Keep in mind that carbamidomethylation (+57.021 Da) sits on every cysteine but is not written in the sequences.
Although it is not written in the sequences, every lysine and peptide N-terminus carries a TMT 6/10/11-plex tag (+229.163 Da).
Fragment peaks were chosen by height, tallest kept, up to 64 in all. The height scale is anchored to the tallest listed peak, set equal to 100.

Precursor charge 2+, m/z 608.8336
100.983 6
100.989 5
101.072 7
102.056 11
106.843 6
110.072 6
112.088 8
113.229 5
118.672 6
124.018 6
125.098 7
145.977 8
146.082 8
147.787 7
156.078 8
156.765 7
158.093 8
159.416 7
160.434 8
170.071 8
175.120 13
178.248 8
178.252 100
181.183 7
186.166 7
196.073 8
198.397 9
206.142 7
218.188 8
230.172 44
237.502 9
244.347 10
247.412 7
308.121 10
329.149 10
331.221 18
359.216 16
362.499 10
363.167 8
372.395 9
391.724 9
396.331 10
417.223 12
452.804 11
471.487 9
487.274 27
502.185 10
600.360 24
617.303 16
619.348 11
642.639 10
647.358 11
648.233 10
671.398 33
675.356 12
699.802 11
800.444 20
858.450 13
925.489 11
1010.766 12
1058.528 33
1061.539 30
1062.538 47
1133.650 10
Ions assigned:
101.072,imm(Q)
102.056,imm(E)
112.088,imm(R-NH3)
158.093,y_1-NH3
175.120,y_1
230.172,cleaved tag
329.149,int AEQ
331.221,a_1
359.216,b_1
417.223,y_3
487.274,b_2
600.360,b_3
617.303,y_5
671.398,b_4
800.444,b_5
858.450,y_7
Likeliest peptide: EQLAEQNR
How sure: almost certain
Formula: C47[13C]4H86N15[15N]O18; Theoretical neutral mass: 1215.6411 Da; Precursor mass error: +9.5 ppm; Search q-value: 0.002; Source protein: Keratin, type I cytoskeletal 10 (KRT10, P13645); Organism: Homo sapiens; Neutral mass: 1215.653 Da; Specificity: one end was not made by the enzyme

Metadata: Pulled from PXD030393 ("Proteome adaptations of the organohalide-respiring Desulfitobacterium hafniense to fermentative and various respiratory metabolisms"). Origin (species): Desulfitobacterium hafniense DCB-2. Recorded for this sample: strain: DCB-2; material: cells; extract: OFF-Gel peptide fraction; fraction: 02. The protease here was trypsin. Spectra were acquired by HCD fragmentation; the instrument was Orbitrap Fusion Lumos.